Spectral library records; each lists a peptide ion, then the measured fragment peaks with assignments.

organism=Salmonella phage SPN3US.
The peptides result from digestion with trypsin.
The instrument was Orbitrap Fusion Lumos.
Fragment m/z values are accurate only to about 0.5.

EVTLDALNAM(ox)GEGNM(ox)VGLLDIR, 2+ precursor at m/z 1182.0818
-----
288.23; 100% [y2]
330.14; 42% [b3]
686.42; 41% [y6]
129.20; 41%
175.12; 36% [y1]
516.42; 27% [y4]
611.30; 26% [b6-H2O]
229.25; 26% [b2]
458.40; 25%
990.67; 25%
403.36; 24% [y3]
425.30; 24% [b4-H2O]
1103.69; 24% [y10]
312.20; 23% [b3-H2O]
542.38; 23%
183.23; 21%
845.02; 20%
486.42; 19%
785.35; 19% [y7]
561.21; 18%
643.36; 17%
444.33; 17%
558.43; 17% [b5]
147.12; 16%
543.32; 16%
201.24; 16% [a2]
171.15; 16%
699.43; 15%
455.46; 15%
370.34; 15%
1443.67; 15%
110.17; 15%
628.33; 15%
459.39; 14%
472.26; 14%
629.34; 14%
429.10; 14%
595.67; 14%
395.42; 14%
457.39; 14%
261.24; 14%
120.11; 14%
136.22; 14%
540.36; 14% [b5-H2O]
294.16; 13%
272.32; 13%
555.23; 13%
909.32; 13%
297.27; 13%
443.37; 13% [b4]
682.34; 13%
357.25; 13%
518.65; 13%
522.31; 13%
185.23; 12%
750.81; 12%
936.54; 12%
557.48; 12%
300.20; 12%
1230.62; 12%
691.38; 12%
1151.76; 12%
397.29; 12%
227.24; 12%
-----
Estimated confidence: secure, 99%

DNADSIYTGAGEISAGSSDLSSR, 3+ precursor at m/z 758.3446
-----
808.40; 100% [y8]
511.92; 90%
966.42; 85% [y10]
568.55; 70%
390.38; 67% [b7 2+]
511.27; 60%
749.49; 49%
879.39; 45% [y9]
718.51; 41%
230.09; 38% [b2]
299.15; 36%
664.40; 34% [y6]
446.95; 33%
136.08; 32% [imm(Y)]
567.78; 30%
751.46; 29% [y7]
462.34; 28% [y4]
129.15; 28%
415.12; 28%
187.14; 28%
503.28; 28% [b5]
740.41; 27%
779.43; 27% [b7]
175.14; 26% [y1]
185.17; 26%
416.19; 24%
281.08; 23%
355.15; 23%
376.44; 23% [y7 2+]
1025.46; 23%
359.16; 23%
369.22; 22%
497.42; 21%
712.44; 20%
120.14; 20%
598.33; 20%
599.38; 20%
953.45; 20%
1024.40; 19%
809.49; 19% [y8 isotope]
577.32; 19% [y5]
954.48; 19%
298.33; 18%
159.09; 18%
624.69; 18%
737.21; 18%
341.22; 17%
1079.64; 17% [y11 or y22 2+]
741.40; 17%
327.26; 17%
429.18; 17%
579.28; 16%
301.21; 16% [b3]
645.31; 16% [b13-H2O 2+]
581.37; 16%
201.21; 16%
215.26; 16%
485.20; 15% [b5-H2O]
476.30; 15%
221.18; 15%
300.21; 15%
714.46; 15%
554.47; 15%
213.23; 15%
-----
Estimated confidence: secure, 99%

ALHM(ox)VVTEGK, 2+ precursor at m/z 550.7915
-----
458.86; 100% [y8 2+]
426.86; 86%
204.21; 61% [y2]
518.91; 56%
110.21; 44% [imm(H)]
322.29; 39% [b3]
129.20; 36% [y1-H2O]
715.44; 35%
542.06; 35% [p-H2O 2+]
533.38; 30% [y5]
779.47; 26% [y7]
157.15; 25% [a2]
729.46; 24%
147.14; 23% [y1]
434.29; 22% [y4]
632.38; 22% [y6]
302.16; 19%
469.27; 18% [b4]
569.34; 16%
501.58; 15%
186.24; 15% [y2-H2O]
568.33; 14% [b5]
544.41; 14%
852.49; 13%
483.40; 13%
130.14; 13%
231.18; 13%
515.39; 12% [y5-H2O or y9 2+]
304.34; 12%
800.55; 12%
916.50; 12% [y8]
333.26; 11% [y3]
185.34; 11%
473.39; 11%
159.14; 11%
285.25; 10%
315.23; 10% [y3-H2O]
667.35; 10% [b6]
731.49; 10%
448.64; 10%
175.22; 9%
251.30; 9%
509.92; 8%
405.33; 8%
187.26; 8%
419.19; 7%
313.23; 7%
494.38; 7%
450.33; 7%
360.27; 7%
897.59; 6% [b8]
543.16; 6%
672.43; 6%
750.50; 6% [b7-H2O]
384.24; 6%
713.46; 6%
258.23; 6% [y5-H2O 2+]
520.46; 6%
436.18; 5%
603.38; 5%
879.51; 5% [b8-H2O]
914.46; 5%
534.46; 5% [y5 isotope]
260.31; 5%
-----
Estimated confidence: secure, 99%

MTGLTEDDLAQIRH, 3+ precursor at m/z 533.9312
-----
160.14; 100%
624.43; 92% [y5]
599.44; 77% [y10 2+]
484.43; 69% [y8 2+]
205.23; 68% [a2]
553.38; 67% [y4]
967.52; 64% [y8]
312.36; 61% [y2]
638.04; 55%
104.14; 53% [imm(M)]
684.38; 51% [y12 2+]
272.24; 51%
233.21; 47% [b2]
425.36; 47% [y3]
156.18; 46% [y1]
737.48; 44% [y6]
187.20; 43%
830.38; 43%
129.23; 42%
735.08; 40% [y13 2+]
215.19; 40% [b2-H2O]
235.21; 37%
183.24; 34%
1096.53; 31% [y9]
807.49; 31%
548.78; 30% [y9 2+]
329.27; 30%
143.24; 29%
852.48; 29% [y7]
525.07; 29%
489.44; 29%
200.23; 28%
523.97; 27%
171.21; 26%
110.19; 26% [imm(H)]
715.39; 25%
688.51; 24%
231.22; 24%
588.41; 23% [b11 2+]
404.40; 23%
175.19; 22%
625.37; 21% [y5 isotope]
120.22; 21%
658.40; 21%
185.24; 20%
1064.50; 20%
290.19; 20% [b3]
136.18; 19%
503.34; 19%
461.22; 19%
311.32; 19%
469.47; 19%
199.23; 19%
442.32; 19%
203.25; 19%
655.63; 18%
159.20; 18%
1197.57; 18% [y10]
675.50; 18% [y12-H2O 2+]
216.28; 18%
369.32; 18% [y6 2+]
213.28; 18% [y3 2+]
375.38; 18%
211.28; 18%
-----
Estimated confidence: secure, 99%

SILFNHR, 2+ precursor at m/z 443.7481
-----
173.14; 100% [a2]
686.41; 76% [y5]
573.31; 50% [y4]
201.17; 25% [b2]
426.21; 21% [y3]
343.77; 15% [y5 2+]
175.15; 13% [y1]
669.39; 7% [y5-NH3]
233.22; 6%
312.24; 5% [y2]
287.28; 5% [y4 2+]
687.38; 5% [y5 isotope]
556.32; 4% [y4-NH3]
574.19; 4% [y4 isotope]
409.22; 4% [y3-NH3]
314.28; 4% [b3]
128.22; 3%
199.24; 3%
120.16; 3% [imm(F)]
295.23; 3% [y2-NH3]
252.19; 3%
626.43; 2%
174.05; 2%
335.06; 2%
110.24; 2%
484.28; 2%
261.24; 2%
269.35; 2%
400.33; 2%
512.33; 1%
227.23; 1%
392.24; 1%
427.22; 1% [y3 isotope]
399.16; 1%
531.42; 1%
213.64; 1%
-----
Estimated confidence: secure, 99%